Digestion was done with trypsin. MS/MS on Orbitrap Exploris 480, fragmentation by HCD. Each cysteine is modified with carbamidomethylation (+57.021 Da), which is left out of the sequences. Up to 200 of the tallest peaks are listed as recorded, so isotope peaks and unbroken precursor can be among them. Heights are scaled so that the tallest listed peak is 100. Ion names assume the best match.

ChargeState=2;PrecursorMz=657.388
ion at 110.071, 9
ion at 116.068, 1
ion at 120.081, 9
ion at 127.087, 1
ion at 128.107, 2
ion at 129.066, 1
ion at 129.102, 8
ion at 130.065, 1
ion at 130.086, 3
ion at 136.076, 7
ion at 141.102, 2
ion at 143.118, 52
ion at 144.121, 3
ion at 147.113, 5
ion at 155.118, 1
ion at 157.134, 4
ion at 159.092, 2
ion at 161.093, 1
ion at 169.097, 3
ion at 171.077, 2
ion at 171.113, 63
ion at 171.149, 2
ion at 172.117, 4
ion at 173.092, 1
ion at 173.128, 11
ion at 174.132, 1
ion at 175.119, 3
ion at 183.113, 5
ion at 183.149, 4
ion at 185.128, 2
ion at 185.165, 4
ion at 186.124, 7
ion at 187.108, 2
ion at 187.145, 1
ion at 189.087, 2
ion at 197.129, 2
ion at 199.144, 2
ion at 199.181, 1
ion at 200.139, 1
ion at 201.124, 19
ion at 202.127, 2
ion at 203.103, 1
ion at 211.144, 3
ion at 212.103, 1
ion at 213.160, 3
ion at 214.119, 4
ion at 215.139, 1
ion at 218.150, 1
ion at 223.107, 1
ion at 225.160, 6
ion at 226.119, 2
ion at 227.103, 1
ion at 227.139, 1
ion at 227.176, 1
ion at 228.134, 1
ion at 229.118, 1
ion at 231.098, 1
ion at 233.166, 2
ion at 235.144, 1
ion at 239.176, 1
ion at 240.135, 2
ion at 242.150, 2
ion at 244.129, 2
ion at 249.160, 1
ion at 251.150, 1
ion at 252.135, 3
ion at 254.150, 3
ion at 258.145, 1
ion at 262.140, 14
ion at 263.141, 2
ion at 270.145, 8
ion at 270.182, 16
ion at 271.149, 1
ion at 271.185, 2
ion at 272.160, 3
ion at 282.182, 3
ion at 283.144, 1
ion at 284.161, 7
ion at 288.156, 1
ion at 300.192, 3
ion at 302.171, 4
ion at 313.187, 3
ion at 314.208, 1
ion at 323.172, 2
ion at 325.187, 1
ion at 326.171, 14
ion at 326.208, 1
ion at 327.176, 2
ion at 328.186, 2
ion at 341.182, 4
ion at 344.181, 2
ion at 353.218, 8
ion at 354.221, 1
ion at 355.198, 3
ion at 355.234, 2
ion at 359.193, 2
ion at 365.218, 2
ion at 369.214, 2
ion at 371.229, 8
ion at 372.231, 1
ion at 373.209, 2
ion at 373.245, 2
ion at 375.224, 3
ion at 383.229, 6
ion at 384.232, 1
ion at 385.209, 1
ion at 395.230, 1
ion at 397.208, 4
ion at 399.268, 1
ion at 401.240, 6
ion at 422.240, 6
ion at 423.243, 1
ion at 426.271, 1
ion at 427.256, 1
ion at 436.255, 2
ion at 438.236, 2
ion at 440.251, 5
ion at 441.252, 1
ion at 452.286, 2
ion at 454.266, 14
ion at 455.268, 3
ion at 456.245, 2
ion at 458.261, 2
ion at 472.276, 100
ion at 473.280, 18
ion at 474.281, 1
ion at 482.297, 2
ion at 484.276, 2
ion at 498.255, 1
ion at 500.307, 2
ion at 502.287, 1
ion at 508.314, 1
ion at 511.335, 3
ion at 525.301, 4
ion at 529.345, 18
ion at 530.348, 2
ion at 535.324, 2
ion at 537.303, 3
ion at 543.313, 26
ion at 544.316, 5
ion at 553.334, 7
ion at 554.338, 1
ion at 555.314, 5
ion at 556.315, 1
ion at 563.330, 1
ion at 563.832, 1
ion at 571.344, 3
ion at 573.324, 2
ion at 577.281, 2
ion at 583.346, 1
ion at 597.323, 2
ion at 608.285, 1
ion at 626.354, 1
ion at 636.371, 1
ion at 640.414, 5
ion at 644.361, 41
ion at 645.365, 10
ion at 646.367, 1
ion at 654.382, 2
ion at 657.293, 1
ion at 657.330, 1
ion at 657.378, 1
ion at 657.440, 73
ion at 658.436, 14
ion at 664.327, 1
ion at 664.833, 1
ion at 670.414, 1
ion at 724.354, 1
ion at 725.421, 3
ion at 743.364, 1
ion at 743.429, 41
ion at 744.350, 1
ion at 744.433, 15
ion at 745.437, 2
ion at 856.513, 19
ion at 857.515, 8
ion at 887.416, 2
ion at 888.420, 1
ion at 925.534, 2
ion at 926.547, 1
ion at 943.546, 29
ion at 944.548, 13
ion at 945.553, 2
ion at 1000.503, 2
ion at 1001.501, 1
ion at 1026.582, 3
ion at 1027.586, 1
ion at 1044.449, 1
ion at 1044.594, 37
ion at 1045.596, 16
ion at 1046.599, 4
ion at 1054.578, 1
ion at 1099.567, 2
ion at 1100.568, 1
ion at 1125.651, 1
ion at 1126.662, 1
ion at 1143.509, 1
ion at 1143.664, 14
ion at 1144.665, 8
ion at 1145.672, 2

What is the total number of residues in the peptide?
The peptide has 13 residues.

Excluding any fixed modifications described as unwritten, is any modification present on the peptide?
No modification to report.

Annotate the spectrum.
147.113 y1 +K, 262.140 y2 +D, 375.224 y3 +L, 472.276 y4 +P, 543.313 y5 +A, 644.361 y6 +T, 743.429 y7 +V, 856.513 y8 +L, 943.546 y9 +S, 1044.594 y10 +T, 1143.664 y11 +V, 171.113 b2 +AV, 270.182 b3 +V, 371.229 b4 +T, 458.261 b5 +S, 571.344 b6 +L, 670.414 b7 +V, 129.102 y1-H2O, 130.086 y1-NH3, 244.129 y2-H2O, 454.266 y4-H2O, 525.301 y5-H2O, 626.354 y6-H2O, 725.421 y7-H2O, 925.534 y9-H2O, 1026.582 y10-H2O, 1125.651 y11-H2O, 563.330 y11-H2O²⁺, 353.218 b4-H2O, 440.251 b5-H2O, 553.334 b6-H2O, 143.118 a2, 141.102 int(AP-CO), 161.093 int(TS-CO), 169.097 int(AP), 171.077 int(TS-H2O), 171.149 int(VV-CO), 173.092 int(TA), 173.128 int(VT-CO), 183.113 int(VT-H2O), 183.149 int(PL-CO), 185.165 int(LV-CO), 189.087 int(TS), 199.144 int(VV), 201.124 int(VT), 211.144 int(PL), 213.160 int(LV), 229.118 int(LD), 252.135 int(TAP-H2O), 254.150 int(VTA-H2O), 270.145 int(TAP), 272.160 int(VTA), 282.182 int(APL), 284.161 int(TSL-H2O), 288.156 int(VTS), 300.192 int(VVT), 302.171 int(TSL), 314.208 int(LVT), 326.171 int(PLD), 369.214 int(VTAP), 383.229 int(TAPL), 397.208 int(APLD), 401.240 int(VTSL), 144.121 a2+i, 172.117 b2+i, 174.132 int(VT-CO)+i, 202.127 int(VT)+i, 263.141 y2+i, 271.149 int(TAP)+i, 271.185 b3+i, 327.176 int(PLD)+i, 354.221 b4-H2O+i, 372.231 b4+i, 384.232 int(TAPL)+i, 441.252 b5-H2O+i, 455.268 y4-H2O+i, 473.280 y4+i, 474.281 y4+2i, 544.316 y5+i, 554.338 b6-H2O+i, 563.832 y11-H2O²⁺+i, 645.365 y6+i, 646.367 y6+2i, 744.433 y7+i, 745.437 y7+2i, 857.515 y8+i, 944.548 y9+i, 945.553 y9+2i, 1027.586 y10-H2O+i, 1045.596 y10+i, 1046.599 y10+2i, 1126.662 y11-H2O+i, 1144.665 y11+i, 1145.672 y11+2i

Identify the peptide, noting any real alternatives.
AVVTSLVTAPLDK
Match probability: 0.99
Alternatives: n/a